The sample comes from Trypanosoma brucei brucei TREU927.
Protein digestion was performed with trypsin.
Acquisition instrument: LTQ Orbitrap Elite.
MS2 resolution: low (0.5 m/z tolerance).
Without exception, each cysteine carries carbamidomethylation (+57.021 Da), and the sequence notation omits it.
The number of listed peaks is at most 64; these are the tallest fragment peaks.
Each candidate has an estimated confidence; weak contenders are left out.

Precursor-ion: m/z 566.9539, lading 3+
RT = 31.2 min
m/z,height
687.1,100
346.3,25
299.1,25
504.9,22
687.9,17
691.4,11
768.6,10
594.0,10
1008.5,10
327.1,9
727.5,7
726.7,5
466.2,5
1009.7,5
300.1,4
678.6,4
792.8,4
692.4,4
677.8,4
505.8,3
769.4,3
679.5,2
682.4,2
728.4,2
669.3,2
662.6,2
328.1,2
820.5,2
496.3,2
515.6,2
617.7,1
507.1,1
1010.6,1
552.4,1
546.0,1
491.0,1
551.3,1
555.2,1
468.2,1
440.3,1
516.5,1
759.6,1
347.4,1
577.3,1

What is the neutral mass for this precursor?
It comes to 1697.840 Da, via (m/z − 1.00728) × 3.

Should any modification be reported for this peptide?
Modifications to report: none.

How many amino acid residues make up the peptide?
A total of 12 residues.

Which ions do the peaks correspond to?
466.2 y3 | 691.4 y5 | 346.3 y5++ | 594.0 y9++ | 687.1 y10++ | 768.6 y11++ | 327.1 b2 | 1008.5 b7 | 504.9 b7++ | 677.8 y10-H2O++ | 299.1 a2 | 692.4 y5 isotope | 1009.7 b7 isotope

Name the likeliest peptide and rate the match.
YYWRPIEPQYQR (0.90)